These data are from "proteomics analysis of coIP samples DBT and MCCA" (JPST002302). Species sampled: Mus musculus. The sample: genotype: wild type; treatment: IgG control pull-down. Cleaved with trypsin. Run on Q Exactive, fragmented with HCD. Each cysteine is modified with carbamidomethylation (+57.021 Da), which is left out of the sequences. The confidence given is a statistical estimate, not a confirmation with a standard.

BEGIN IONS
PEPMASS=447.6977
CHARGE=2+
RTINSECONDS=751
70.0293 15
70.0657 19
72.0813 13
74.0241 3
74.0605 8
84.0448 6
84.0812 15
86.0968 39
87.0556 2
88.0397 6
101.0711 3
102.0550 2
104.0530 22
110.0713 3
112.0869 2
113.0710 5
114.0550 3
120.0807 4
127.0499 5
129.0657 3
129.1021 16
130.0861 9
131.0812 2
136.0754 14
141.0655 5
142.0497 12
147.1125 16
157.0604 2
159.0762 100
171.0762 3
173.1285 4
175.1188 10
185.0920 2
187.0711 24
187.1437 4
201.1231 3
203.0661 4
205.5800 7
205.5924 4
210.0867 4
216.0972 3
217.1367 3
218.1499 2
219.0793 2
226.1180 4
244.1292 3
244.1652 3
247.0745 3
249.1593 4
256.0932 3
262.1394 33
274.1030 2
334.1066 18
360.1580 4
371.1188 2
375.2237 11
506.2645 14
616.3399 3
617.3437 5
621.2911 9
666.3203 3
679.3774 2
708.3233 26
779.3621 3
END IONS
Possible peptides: {"N[+0.9840]ASDMIDK": "99%"}
Elemental formula: C35H59N9O16S
Theoretical neutral mass: 893.3800 Da
Precursor error: +0.9 ppm
Matched intensity: 65%
Cleavages seen: 7 of 7
Organism: Mus musculus
Observed mass: 893.381 Da
Matched peaks: 159.0762: a2, 86.0968: Imm-L/I, 262.1394: y2, 708.3233: y6, 187.0711: b2, 104.0530: Imm-M, 334.1066: internal SDM, 147.1125: y1, 129.1021: y1-H2O, 84.0812: Imm-K-NH3, 506.2645: y4, 375.2237: y3, 130.0861: y1-NH3, 621.2911: y5, 88.0397: a1, 360.1580: internal DMI, 203.0661: internal SD, 779.3621: y7, 244.1292: y2-H2O, 247.0745: internal DM, 256.0932: b3-H2O, 371.1188: b4-H2O, 274.1030: b3, 219.0793: internal DM-CO